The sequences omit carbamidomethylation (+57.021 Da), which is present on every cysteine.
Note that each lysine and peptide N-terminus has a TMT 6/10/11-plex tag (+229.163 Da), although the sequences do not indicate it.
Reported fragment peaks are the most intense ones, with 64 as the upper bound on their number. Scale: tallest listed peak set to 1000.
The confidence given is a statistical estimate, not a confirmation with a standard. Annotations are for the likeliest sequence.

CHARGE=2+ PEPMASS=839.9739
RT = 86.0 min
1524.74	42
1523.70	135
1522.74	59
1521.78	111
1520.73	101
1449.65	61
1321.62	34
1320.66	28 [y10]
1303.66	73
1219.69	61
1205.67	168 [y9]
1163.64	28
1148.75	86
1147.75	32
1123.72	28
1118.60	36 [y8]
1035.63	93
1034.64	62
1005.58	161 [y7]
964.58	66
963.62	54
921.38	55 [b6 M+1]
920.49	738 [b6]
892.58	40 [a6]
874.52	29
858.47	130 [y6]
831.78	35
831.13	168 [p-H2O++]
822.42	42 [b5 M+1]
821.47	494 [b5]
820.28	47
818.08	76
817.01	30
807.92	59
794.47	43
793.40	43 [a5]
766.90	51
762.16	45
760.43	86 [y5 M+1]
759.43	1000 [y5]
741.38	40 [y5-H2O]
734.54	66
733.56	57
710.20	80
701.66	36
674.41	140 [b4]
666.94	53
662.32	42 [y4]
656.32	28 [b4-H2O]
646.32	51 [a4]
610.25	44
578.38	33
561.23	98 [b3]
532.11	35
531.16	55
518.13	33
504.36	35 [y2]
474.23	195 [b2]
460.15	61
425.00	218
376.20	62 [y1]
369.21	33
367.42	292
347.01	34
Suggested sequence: EDSIFVPGTQK
Conf.: almost certain
Chemical formula: C70[13C]8H125N15[15N]2O23; Monoisotopic mass: 1677.9343 Da; Neutral mass: 1677.933 Da; Order not shown by the fragments: G8-T9

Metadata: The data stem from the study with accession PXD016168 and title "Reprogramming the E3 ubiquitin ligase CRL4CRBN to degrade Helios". The analysed material came from Homo sapiens. Conditions of this sample: run type: fraction series; strain: Jurkat; material: cells; health: T-cell acute lymphoblastic leukemia cell line; time: 4 hours; tmt channels: vehicle (DMSO) x3, ALV1 1 µM, ALV2 1 µM; fraction: 4. The proteins had been digested by trypsin. Instrument and fragmentation method: Orbitrap Fusion Lumos, CID. Fragment masses are of low resolution, good to about 0.5 m/z.